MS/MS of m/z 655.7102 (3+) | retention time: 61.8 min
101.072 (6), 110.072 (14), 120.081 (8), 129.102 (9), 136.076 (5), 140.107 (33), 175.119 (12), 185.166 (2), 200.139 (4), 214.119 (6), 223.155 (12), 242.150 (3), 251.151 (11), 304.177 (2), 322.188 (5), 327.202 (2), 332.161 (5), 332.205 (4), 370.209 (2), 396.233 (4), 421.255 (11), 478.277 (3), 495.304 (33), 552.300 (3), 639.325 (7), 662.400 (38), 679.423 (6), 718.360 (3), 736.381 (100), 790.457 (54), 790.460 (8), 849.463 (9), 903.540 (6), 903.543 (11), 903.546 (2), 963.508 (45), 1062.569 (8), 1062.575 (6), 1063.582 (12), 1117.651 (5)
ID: HIAVGK(prop)QIVNIPSFMVR
P(correct): 90%
Other candidates: -
Elemental formula: C90H149N25O22S
Mass error: +2.9 ppm
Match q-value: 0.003
Ions assigned: 736.381 is y6 | 790.457 is b7 | 963.508 is y8 | 662.400 is b6 | 110.072 is imm. H | 223.155 is a2 | 175.119 is y1 | 421.255 is b4 | 251.151 is b2 | 849.463 is y7 | 120.081 is imm. F | 639.325 is y5 | 101.072 is imm. Q | 1062.575 is y9 | 903.540 is b8 | 214.119 is VN internal | 332.161 is PSF internal | 322.188 is b3 | 242.150 is GK(prop) internal | 552.300 is y4 | 478.277 is b5 | 304.177 is b3-18 | 327.202 is IVN internal | 370.209 is GK(prop)Q internal

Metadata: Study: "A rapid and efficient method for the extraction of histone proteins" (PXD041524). Sample source (organism): Saccharomyces cerevisiae. The enzyme used for digestion was trypsin. Instrument of acquisition: Q Exactive HF.